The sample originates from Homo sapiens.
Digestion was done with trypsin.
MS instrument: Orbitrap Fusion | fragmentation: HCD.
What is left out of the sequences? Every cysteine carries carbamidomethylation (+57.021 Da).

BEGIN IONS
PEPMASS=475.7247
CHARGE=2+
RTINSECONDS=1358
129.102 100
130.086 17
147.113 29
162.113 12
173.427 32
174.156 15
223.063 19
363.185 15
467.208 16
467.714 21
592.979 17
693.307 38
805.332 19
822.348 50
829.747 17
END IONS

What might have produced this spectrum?
KENSESEK - 99%

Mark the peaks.
| m/z | ion |
|---|---|
| 129.102 | y1-H2O |
| 822.348 | y7 |
| 693.307 | y6 |
| 147.113 | y1 |
| 805.332 | y7-NH3 |
| 130.086 | y1-NH3 |
| 467.208 | prec-NH3++ |
| 363.185 | y3 |